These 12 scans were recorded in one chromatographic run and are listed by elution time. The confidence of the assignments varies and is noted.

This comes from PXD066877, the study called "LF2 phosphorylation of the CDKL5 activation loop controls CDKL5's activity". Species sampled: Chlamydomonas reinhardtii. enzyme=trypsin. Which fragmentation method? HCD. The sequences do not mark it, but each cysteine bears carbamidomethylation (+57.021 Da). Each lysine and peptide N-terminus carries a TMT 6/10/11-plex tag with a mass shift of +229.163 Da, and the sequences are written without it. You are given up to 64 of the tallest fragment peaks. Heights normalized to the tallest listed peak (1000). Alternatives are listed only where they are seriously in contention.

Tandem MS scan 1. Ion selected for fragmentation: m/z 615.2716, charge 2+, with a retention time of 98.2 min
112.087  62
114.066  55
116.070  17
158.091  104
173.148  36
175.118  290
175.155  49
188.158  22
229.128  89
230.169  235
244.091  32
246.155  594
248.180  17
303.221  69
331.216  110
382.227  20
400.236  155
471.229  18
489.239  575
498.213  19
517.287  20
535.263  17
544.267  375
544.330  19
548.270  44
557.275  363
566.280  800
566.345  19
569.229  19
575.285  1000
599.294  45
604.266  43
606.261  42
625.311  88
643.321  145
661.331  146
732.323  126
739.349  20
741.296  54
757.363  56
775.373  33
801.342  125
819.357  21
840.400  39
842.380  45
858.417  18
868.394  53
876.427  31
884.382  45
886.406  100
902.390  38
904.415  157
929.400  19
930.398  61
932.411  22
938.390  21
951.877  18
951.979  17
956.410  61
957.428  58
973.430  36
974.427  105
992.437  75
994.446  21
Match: TS(ph)GADGGEAR
Match confidence: 0.98
Mods: phosphorylation on S2; Chemical formula: C42[13C]4H78N14[15N]O22P; Protein: Uncharacterized protein (CHLRE_13g564500v5, A0A2K3CZ84); Position in protein: 502-511
Peak identities: 175.118 y1 | 246.155 y2 | 489.239 y5 | 604.266 y6 | 732.323 y8 | 331.216 b1 | 498.213 b2 | 741.296 b5 | 158.091 y1-NH3 | 229.128 y2-NH3 | 471.229 y5-H2O | 801.342 y9-H3PO4 | 400.236 b2-H3PO4 | 643.321 b5-H3PO4 | 757.363 b7-H3PO4 | 886.406 b8-H3PO4 | 303.221 a1 | 566.280 p-H3PO4^2 | 606.261 p-H2O^2 | 244.091 int(GAD) | 112.087 immonium R-NH3 | 230.169 cleaved tag

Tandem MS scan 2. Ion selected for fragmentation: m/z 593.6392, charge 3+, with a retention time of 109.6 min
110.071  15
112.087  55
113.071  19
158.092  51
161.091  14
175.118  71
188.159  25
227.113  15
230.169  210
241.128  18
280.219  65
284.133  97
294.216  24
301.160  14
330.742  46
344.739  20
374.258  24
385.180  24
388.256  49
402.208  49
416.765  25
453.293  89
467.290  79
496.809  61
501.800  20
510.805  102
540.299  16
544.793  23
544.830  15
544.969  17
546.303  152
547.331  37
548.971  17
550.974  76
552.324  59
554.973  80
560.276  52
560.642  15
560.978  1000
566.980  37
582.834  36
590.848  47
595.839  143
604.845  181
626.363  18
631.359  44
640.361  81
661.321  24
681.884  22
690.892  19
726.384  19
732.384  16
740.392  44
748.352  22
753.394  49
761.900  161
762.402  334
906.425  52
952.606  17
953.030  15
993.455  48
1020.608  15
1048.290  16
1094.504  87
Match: KTSGTSTSATGS(ph)R
Match confidence: 0.75
Other candidates: KTSGTSTSAT(ph)GSR [0.20]
Protein: Cilia- and flagella-associated protein 206 (CHLRE_04g230340v5, A0A2K3DUY6); Position in protein: 390-402
Peak identities, taking the likeliest candidate: 175.118 y1 | 294.216 b1^2 | 344.739 b2^2 | 388.256 b3^2 | 416.765 b4^2 | 467.290 b5^2 | 1020.608 b6 | 510.805 b6^2 | 604.845 b8^2 | 640.361 b9^2 | 690.892 b10^2 | 158.092 y1-NH3 | 301.160 y3-H3PO4 | 402.208 y4-H3PO4 | 560.276 y6-H3PO4 | 661.321 y7-H3PO4 | 748.352 y8-H3PO4 | 906.425 y10-H3PO4 | 993.455 y11-H3PO4 | 1094.504 y12-H3PO4 | 501.800 b6-H2O^2 | 552.324 b7-H2O^2 | 595.839 b8-H2O^2 | 631.359 b9-H2O^2 | 681.884 b10-H2O^2 | 560.978 p-H3PO4^3 | 112.087 immonium R-NH3 | 230.169 cleaved tag

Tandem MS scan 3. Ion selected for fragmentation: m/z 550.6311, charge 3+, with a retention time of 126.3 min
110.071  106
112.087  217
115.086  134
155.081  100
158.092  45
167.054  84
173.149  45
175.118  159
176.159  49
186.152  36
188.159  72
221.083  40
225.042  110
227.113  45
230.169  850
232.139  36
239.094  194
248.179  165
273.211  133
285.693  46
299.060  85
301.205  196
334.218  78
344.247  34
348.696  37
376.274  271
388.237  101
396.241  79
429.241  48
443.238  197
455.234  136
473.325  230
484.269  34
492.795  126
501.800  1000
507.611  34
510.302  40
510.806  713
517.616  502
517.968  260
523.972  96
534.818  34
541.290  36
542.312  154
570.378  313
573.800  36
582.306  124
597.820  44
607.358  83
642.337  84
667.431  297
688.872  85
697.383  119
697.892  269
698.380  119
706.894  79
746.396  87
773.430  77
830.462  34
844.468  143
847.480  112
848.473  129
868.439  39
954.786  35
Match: ANS(ph)GTSRPPPK
Match confidence: 0.90
Mods: phosphorylation on S3; Chemical formula: C62[13C]8H119N18[15N]2O23P; Protein: Nephrocystin 3-like N-terminal domain-containing protein (CHLRE_12g512750v5, A0A2K3D2H6); Position in protein: 48-58
Peak identities: 376.274 y1 | 473.325 y2 | 570.378 y3 | 285.693 y3^2 | 667.431 y4 | 334.218 y4^2 | 534.818 y8^2 | 301.205 b1 | 484.269 b3-H3PO4 | 541.290 b4-H3PO4 | 642.337 b5-H3PO4 | 443.238 b7-H3PO4^2 | 273.211 a1 | 517.968 p-H3PO4^3 | 112.087 immonium R-NH3 | 230.169 cleaved tag

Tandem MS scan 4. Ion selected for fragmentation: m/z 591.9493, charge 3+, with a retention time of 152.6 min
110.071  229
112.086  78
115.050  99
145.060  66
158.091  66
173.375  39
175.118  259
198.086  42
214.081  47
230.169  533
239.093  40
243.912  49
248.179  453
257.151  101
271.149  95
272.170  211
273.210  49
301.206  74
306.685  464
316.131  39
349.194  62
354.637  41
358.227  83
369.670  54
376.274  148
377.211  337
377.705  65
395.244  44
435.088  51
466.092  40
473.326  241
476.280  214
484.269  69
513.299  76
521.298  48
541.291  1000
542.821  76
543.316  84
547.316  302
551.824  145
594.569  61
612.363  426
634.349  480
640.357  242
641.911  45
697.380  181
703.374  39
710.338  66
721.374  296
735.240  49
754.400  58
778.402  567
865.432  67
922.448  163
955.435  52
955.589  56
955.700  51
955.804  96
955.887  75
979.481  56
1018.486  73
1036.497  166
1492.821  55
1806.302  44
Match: AGGS(ph)GVGGGSGSSAVTTR
Match confidence: 0.99
Mods: phosphorylation on S4; Chemical formula: C64[13C]4H118N22[15N]O30P; Protein: Cyclic nucleotide-binding domain-containing protein (CHLRE_02g098750v5, A0A2K3E228); Position in protein: 1426-1443
Peak identities: 175.118 y1 | 377.211 y3 | 476.280 y4 | 547.316 y5 | 634.349 y6 | 721.374 y7 | 778.402 y8 | 865.432 y9 | 922.448 y10 | 979.481 y11 | 1036.497 y12 | 301.206 b1 | 358.227 b2 | 158.091 y1-NH3 | 703.374 y7-H2O | 1018.486 y12-H2O | 484.269 b4-H3PO4 | 541.291 b5-H3PO4 | 640.357 b6-H3PO4 | 697.380 b7-H3PO4 | 754.400 b8-H3PO4 | 273.210 a1 | 115.050 int(GG) | 145.060 int(GS) | 112.086 immonium R-NH3 | 230.169 cleaved tag

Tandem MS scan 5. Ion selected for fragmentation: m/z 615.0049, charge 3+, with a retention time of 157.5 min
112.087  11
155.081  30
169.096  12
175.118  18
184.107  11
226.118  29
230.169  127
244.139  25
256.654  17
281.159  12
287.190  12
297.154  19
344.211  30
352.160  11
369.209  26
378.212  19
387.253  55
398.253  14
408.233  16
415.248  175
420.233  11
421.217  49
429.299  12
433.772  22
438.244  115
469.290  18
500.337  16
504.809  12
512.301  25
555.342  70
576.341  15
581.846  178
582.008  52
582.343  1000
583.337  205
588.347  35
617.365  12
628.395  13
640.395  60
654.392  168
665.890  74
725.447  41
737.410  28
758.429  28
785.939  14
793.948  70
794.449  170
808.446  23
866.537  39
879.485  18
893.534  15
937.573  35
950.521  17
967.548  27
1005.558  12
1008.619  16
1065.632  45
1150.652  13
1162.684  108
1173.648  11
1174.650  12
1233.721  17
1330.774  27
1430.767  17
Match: GGAPAPGAAAKPPS(ph)R
Match confidence: 0.99
Mods: phosphorylation on S14; Chemical formula: C72[13C]8H134N21[15N]2O24P; Protein: Uncharacterized protein (CHLRE_07g350350v5, A8IU61); Position in protein: 754-768
Peak identities: 175.118 y1 | 287.190 b1 | 344.211 b2 | 415.248 b3 | 512.301 b4 | 583.337 b5 | 737.410 b7 | 808.446 b8 | 879.485 b9 | 950.521 b10 | 654.392 b11^2 | 244.139 y2-H3PO4 | 438.244 y4-H3PO4 | 398.253 y5-H3PO4^2 | 866.537 y6-H3PO4 | 433.772 y6-H3PO4^2 | 937.573 y7-H3PO4 | 469.290 y7-H3PO4^2 | 1008.619 y8-H3PO4 | 504.809 y8-H3PO4^2 | 1065.632 y9-H3PO4 | 1162.684 y10-H3PO4 | 581.846 y10-H3PO4^2 | 1233.721 y11-H3PO4 | 617.365 y11-H3PO4^2 | 1330.774 y12-H3PO4 | 665.890 y12-H3PO4^2 | 387.253 a3 | 555.342 a5 | 582.343 p-H3PO4^3 | 155.081 int(PG) | 169.096 int(AP) | 226.118 int(GAP) | 297.154 int(GAPA) | 429.299 int(AK) | 500.337 int(AAK) | 725.447 int(PGAAAK) | 112.087 immonium R-NH3 | 230.169 cleaved tag

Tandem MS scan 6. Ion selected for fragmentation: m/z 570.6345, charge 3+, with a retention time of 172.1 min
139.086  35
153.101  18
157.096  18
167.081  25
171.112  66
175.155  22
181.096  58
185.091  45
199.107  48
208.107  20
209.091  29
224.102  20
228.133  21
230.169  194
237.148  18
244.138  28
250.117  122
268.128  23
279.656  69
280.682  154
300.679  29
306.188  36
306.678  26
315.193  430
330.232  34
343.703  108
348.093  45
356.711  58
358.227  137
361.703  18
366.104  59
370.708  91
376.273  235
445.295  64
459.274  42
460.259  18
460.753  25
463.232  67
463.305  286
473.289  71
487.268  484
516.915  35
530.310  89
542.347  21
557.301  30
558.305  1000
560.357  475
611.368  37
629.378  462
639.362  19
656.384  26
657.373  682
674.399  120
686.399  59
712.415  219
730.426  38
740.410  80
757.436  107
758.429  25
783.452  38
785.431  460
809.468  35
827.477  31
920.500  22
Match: QEAVQPTS(ph)PSK
Match confidence: 0.98
Mods: phosphorylation on S8; Chemical formula: C65[13C]8H123N16[15N]2O26P; Protein: Pyruvate kinase (CHLRE_05g234700v5, A0A2K3DST4); Position in protein: 57-67
Peak identities: 376.273 y1 | 463.305 y2 | 560.357 y3 | 280.682 y3^2 | 463.232 y6^2 | 358.227 b1 | 487.268 b2 | 558.305 b3 | 657.373 b4 | 785.431 b5 | 445.295 y2-H2O | 542.347 y3-H2O | 629.378 y4-H3PO4 | 315.193 y4-H3PO4^2 | 730.426 y5-H3PO4 | 827.477 y6-H3PO4 | 639.362 b4-H2O | 330.232 a1 | 459.274 a2 | 530.310 a3 | 757.436 a5 | 157.096 int(PS-CO) | 167.081 int(PS-H2O) | 171.112 int(AV) | 181.096 int(PT-H2O) | 185.091 int(PS) | 199.107 int(PT) | 228.133 int(VQ) | 348.093 int(PTS(ph)-H2O) | 366.104 int(PTS(ph)) | 230.169 cleaved tag

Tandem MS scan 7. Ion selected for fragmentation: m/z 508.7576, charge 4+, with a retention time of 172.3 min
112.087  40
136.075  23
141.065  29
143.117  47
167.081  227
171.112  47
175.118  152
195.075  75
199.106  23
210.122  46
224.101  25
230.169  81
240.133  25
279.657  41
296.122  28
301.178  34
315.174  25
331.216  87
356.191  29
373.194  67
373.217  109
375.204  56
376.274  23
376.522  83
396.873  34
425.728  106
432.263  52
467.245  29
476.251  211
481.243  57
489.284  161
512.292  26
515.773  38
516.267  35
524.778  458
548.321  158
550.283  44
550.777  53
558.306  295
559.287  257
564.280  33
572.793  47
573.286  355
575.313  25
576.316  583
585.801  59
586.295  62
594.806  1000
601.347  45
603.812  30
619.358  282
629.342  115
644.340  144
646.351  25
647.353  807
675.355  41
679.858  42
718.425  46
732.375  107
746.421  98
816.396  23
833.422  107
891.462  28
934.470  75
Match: TTGSAVAS(ph)PTTGYRPTR
Match confidence: 0.99
Mods: phosphorylation on S8; Chemical formula: C80[13C]4H140N24[15N]O31P; Protein: 1,3-beta-glucan synthase (CHLRE_13g574900v5, A0A2K3CZX6); Position in protein: 1467-1483
Peak identities: 175.118 y1 | 373.217 y3 | 375.204 y6^2 | 425.728 y7^2 | 476.251 y8^2 | 524.778 y9^2 | 331.216 b1 | 432.263 b2 | 489.284 b3 | 576.316 b4 | 647.353 b5 | 746.421 b6 | 356.191 y3-NH3 | 512.292 y4-NH3 | 675.355 y5-NH3 | 732.375 y6-NH3 | 833.422 y7-NH3 | 934.470 y8-NH3 | 467.245 y8-H2O^2 | 515.773 y9-H2O^2 | 516.267 y9-NH3^2 | 559.287 y10-H3PO4^2 | 594.806 y11-H3PO4^2 | 644.340 y12-H3PO4^2 | 679.858 y13-H3PO4^2 | 558.306 b4-H2O | 629.342 b5-H2O | 548.321 a4 | 619.358 a5 | 718.425 a6 | 143.117 int(AV-CO) | 171.112 int(AV) | 199.106 int(PT) | 112.087 immonium R-NH3 | 136.075 immonium Y | 230.169 cleaved tag

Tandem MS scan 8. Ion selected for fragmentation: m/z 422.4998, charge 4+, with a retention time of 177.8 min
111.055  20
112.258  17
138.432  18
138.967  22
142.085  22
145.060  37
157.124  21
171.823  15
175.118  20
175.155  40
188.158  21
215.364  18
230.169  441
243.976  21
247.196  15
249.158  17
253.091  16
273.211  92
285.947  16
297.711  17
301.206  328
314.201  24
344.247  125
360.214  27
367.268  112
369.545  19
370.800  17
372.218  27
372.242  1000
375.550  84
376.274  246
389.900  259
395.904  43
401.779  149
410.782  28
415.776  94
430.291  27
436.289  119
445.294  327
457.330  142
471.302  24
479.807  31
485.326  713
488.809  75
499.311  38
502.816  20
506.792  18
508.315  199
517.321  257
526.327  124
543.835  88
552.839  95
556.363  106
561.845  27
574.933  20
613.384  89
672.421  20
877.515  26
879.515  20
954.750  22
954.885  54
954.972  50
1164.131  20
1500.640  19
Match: AALAGSSS(ph)KK
Match confidence: 0.65
Other candidates: AALAGSS(ph)SKK [0.30]
Protein: Uncharacterized protein (CHLRE_16g679700v5, A0A2K3CV68); Position in protein: 77-86
Peak identities, taking the likeliest candidate: 376.274 y1 | 367.268 y2^2 | 301.206 b1 | 372.242 b2 | 485.326 b3 | 556.363 b4 | 613.384 b5 | 401.779 y3-H3PO4^2 | 445.294 y4-H3PO4^2 | 488.809 y5-H3PO4^2 | 517.321 y6-H3PO4^2 | 552.839 y7-H3PO4^2 | 273.211 a1 | 344.247 a2 | 457.330 a3 | 145.060 int(GS) | 230.169 cleaved tag

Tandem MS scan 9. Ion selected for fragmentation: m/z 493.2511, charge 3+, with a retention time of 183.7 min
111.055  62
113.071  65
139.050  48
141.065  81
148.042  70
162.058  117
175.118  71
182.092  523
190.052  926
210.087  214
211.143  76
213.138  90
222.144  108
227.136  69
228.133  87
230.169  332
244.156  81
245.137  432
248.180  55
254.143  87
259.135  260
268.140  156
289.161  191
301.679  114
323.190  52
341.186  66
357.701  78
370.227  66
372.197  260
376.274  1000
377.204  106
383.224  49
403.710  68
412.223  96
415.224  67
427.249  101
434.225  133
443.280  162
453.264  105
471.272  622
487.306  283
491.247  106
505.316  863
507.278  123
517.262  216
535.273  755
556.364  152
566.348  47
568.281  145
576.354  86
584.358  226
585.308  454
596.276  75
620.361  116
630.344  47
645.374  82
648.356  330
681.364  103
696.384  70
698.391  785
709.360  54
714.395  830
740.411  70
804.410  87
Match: M(ox)GTLSS(ph)AEK
Match confidence: 0.80
Other candidates: M(ox)GTLS(ph)SAEK [0.15]
Protein: Outer dynein arm protein 1 (ODA1, A8JF70); Position in protein: 262-270
Peak identities, taking the likeliest candidate: 376.274 y1 | 505.316 y2 | 576.354 y3 | 377.204 b1 | 434.225 b2 | 535.273 b3 | 648.356 b4 | 487.306 y2-H2O | 244.156 y2-H2O^2 | 645.374 y4-H3PO4 | 323.190 y4-H3PO4^2 | 370.227 b2-CH4SO | 471.272 b3-CH4SO | 517.262 b3-H2O | 584.358 b4-CH4SO | 630.344 b4-H2O | 804.410 b6-H3PO4 | 507.278 a3 | 620.361 a4 | 230.169 cleaved tag

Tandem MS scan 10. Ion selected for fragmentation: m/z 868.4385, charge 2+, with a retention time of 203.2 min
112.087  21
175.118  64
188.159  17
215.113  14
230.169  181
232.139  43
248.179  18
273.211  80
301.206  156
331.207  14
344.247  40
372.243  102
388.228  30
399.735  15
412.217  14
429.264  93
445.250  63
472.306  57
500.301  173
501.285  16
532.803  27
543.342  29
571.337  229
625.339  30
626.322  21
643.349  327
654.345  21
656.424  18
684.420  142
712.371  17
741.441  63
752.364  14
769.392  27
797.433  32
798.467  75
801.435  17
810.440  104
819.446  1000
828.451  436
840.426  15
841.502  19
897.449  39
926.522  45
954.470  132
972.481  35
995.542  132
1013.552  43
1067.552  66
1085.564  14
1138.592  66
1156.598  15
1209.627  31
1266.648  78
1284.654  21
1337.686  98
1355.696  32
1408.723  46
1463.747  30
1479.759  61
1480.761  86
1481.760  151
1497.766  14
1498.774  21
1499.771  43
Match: AAGAALGGAGS(ph)PTGGVGR
Match confidence: 0.98
Mods: phosphorylation on S11; Chemical formula: C66[13C]4H120N22[15N]O26P; Protein: Protein kinase domain-containing protein (CHLRE_03g164250v5, A0A2K3DWM0); Position in protein: 546-563
Peak identities: 175.118 y1 | 232.139 y2 | 331.207 y3 | 388.228 y4 | 445.250 y5 | 643.349 y7 | 301.206 b1 | 372.243 b2 | 429.264 b3 | 500.301 b4 | 571.337 b5 | 684.420 b6 | 741.441 b7 | 798.467 b8 | 926.522 b10 | 215.113 y2-NH3 | 625.339 y7-H2O | 626.322 y7-NH3 | 712.371 y8-H3PO4 | 769.392 y9-H3PO4 | 840.426 y10-H3PO4 | 897.449 y11-H3PO4 | 954.470 y12-H3PO4 | 1067.552 y13-H3PO4 | 1138.592 y14-H3PO4 | 1209.627 y15-H3PO4 | 1266.648 y16-H3PO4 | 1337.686 y17-H3PO4 | 995.542 b11-H3PO4 | 273.211 a1 | 344.247 a2 | 472.306 a4 | 543.342 a5 | 656.424 a6 | 819.446 p-H3PO4^2 | 412.217 int(PTGGV) | 112.087 immonium R-NH3 | 230.169 cleaved tag

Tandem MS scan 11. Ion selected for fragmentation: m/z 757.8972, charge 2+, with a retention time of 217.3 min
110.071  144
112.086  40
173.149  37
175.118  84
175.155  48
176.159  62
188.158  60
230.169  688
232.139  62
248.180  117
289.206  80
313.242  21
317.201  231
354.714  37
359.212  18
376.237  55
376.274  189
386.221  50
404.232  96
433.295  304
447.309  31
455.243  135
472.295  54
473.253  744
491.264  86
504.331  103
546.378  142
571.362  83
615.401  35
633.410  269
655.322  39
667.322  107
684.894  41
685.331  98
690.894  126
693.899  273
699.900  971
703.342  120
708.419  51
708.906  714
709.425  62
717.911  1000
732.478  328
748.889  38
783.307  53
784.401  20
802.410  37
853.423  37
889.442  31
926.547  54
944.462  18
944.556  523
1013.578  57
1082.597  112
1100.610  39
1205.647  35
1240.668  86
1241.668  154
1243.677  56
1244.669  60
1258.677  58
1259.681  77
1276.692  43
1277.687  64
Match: SSS(ph)PDVSLGK
Match confidence: 0.99
Mods: phosphorylation on S3; Chemical formula: C56[13C]8H110N13[15N]2O24P; Protein: Serine/threonine-protein phosphatase (CHLRE_01g050850v5, A0A2K3E839); Position in protein: 440-449
Peak identities: 376.274 y1 | 433.295 y2 | 546.378 y3 | 633.410 y4 | 732.478 y5 | 944.556 y7 | 317.201 b1 | 404.232 b2 | 783.307 b5 | 615.401 y4-H2O | 926.547 y7-H2O | 1013.578 y8-H3PO4 | 1100.610 y9-H3PO4 | 386.221 b2-H2O | 473.253 b3-H3PO4 | 685.331 b5-H3PO4 | 784.401 b6-H3PO4 | 289.206 a1 | 376.237 a2 | 708.906 p-H3PO4^2 | 748.889 p-H2O^2 | 230.169 cleaved tag

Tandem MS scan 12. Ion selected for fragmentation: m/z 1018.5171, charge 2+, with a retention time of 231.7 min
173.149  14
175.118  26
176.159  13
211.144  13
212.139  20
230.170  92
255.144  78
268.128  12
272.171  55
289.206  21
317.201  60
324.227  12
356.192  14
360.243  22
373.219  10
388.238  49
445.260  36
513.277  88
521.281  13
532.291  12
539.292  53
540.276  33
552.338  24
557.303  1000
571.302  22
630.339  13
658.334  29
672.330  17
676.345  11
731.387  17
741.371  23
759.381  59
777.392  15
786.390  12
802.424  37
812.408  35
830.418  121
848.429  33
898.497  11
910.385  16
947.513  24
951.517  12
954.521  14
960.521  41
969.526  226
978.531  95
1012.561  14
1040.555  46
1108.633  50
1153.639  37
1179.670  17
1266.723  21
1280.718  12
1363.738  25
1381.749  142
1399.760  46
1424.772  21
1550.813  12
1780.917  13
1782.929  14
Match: SAGSGS(ph)TAPLLIDPSTPR
Match confidence: 0.50
Other candidates: SAGS(ph)GSTAPLLIDPSTPR [0.35]; SAGSGST(ph)APLLIDPSTPR [0.15]
Protein: Calcium-transporting ATPase (CHLRE_02g145100v5, A0A2K3E3U6); Position in protein: 1165-1182
Peak identities, taking the likeliest candidate: 175.118 y1 | 272.171 y2 | 373.219 y3 | 557.303 y5 | 672.330 y6 | 898.497 y8 | 1108.633 y10 | 1179.670 y11 | 1280.718 y12 | 317.201 b1 | 388.238 b2 | 445.260 b3 | 532.291 b4 | 255.144 y2-NH3 | 356.192 y3-NH3 | 539.292 y5-H2O | 540.276 y5-NH3 | 1550.813 y16-H3PO4 | 571.302 b5-H2O | 658.334 b6-H3PO4 | 759.381 b7-H3PO4 | 830.418 b8-H3PO4 | 910.385 b8-H2O | 1040.555 b10-H3PO4 | 1153.639 b11-H3PO4 | 1266.723 b12-H3PO4 | 1381.749 b13-H3PO4 | 289.206 a1 | 360.243 a2 | 969.526 p-H3PO4^2 | 211.144 int(PL) | 324.227 int(PLL) | 552.338 int(PLLID) | 230.170 cleaved tag